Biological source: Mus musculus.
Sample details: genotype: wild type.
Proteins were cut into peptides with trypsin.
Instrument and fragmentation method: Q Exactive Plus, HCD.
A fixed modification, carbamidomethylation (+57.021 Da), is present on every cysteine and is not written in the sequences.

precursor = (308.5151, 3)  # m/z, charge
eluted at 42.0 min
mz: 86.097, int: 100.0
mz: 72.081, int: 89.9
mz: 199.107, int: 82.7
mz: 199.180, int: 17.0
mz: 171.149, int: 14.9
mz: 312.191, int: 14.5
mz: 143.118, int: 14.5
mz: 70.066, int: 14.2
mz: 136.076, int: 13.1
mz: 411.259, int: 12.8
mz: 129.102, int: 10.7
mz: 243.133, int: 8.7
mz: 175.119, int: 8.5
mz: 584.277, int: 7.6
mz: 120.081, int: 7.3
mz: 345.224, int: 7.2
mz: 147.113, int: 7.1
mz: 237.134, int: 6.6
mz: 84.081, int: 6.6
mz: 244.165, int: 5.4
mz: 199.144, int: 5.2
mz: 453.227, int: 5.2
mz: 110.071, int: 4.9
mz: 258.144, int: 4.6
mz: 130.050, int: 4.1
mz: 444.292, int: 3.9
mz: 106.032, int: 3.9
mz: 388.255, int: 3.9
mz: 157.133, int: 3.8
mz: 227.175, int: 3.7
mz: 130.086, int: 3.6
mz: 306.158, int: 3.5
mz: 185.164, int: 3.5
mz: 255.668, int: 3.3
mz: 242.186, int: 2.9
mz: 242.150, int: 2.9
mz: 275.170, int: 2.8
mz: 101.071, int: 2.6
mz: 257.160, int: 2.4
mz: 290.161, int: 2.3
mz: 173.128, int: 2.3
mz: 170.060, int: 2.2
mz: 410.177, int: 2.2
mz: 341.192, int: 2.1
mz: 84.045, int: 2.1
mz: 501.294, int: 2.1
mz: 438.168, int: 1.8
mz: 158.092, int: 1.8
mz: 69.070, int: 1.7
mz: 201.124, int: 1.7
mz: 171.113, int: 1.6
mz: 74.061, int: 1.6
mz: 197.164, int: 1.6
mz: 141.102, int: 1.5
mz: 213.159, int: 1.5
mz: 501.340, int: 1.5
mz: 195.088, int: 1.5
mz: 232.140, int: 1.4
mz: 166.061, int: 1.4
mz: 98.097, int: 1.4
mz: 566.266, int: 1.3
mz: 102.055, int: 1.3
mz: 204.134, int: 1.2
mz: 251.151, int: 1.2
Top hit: LLIGADGHK
Reliability: fairly high, 95%
Mods: none; Formula: C41H70N12O12; Precursor error: -0.2 ppm; Bonds covered: 4 of 8; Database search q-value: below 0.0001; Taxon: Mus musculus; Neutral mass: 922.523 Da
Interpreted peaks:
mz: 86.097, int: 100.0 = L/I immonium
mz: 72.081, int: 89.9 = ?
mz: 199.107, int: 82.7 = ?
mz: 199.180, int: 17.0 = a2
mz: 171.149, int: 14.9 = ?
mz: 312.191, int: 14.5 = ?
mz: 143.118, int: 14.5 = ?
mz: 70.066, int: 14.2 = ?
mz: 136.076, int: 13.1 = ?
mz: 411.259, int: 12.8 = ?
mz: 129.102, int: 10.7 = y1-H2O
mz: 243.133, int: 8.7 = ?
mz: 175.119, int: 8.5 = ?
mz: 584.277, int: 7.6 = y6
mz: 120.081, int: 7.3 = ?
mz: 345.224, int: 7.2 = ?
mz: 147.113, int: 7.1 = y1
mz: 237.134, int: 6.6 = ?
mz: 84.081, int: 6.6 = K-NH3 immonium
mz: 244.165, int: 5.4 = ?
mz: 199.144, int: 5.2 = ?
mz: 453.227, int: 5.2 = ?
mz: 110.071, int: 4.9 = H immonium
mz: 258.144, int: 4.6 = ?
mz: 130.050, int: 4.1 = ?
mz: 444.292, int: 3.9 = ?
mz: 106.032, int: 3.9 = ?
mz: 388.255, int: 3.9 = ?
mz: 157.133, int: 3.8 = ?
mz: 227.175, int: 3.7 = b2
mz: 130.086, int: 3.6 = y1-NH3
mz: 306.158, int: 3.5 = ?
mz: 185.164, int: 3.5 = ?
mz: 255.668, int: 3.3 = ?
mz: 242.186, int: 2.9 = ?
mz: 242.150, int: 2.9 = internal-IGA
mz: 275.170, int: 2.8 = ?
mz: 101.071, int: 2.6 = ?
mz: 257.160, int: 2.4 = ?
mz: 290.161, int: 2.3 = ?
mz: 173.128, int: 2.3 = ?
mz: 170.060, int: 2.2 = ?
mz: 410.177, int: 2.2 = ?
mz: 341.192, int: 2.1 = y3
mz: 84.045, int: 2.1 = ?
mz: 501.294, int: 2.1 = ?
mz: 438.168, int: 1.8 = ?
mz: 158.092, int: 1.8 = ?
mz: 69.070, int: 1.7 = ?
mz: 201.124, int: 1.7 = ?
mz: 171.113, int: 1.6 = ?
mz: 74.061, int: 1.6 = y1^2
mz: 197.164, int: 1.6 = ?
mz: 141.102, int: 1.5 = ?
mz: 213.159, int: 1.5 = ?
mz: 501.340, int: 1.5 = ?
mz: 195.088, int: 1.5 = ?
mz: 232.140, int: 1.4 = ?
mz: 166.061, int: 1.4 = ?
mz: 98.097, int: 1.4 = ?
mz: 566.266, int: 1.3 = y6-H2O
mz: 102.055, int: 1.3 = ?
mz: 204.134, int: 1.2 = ?
mz: 251.151, int: 1.2 = ?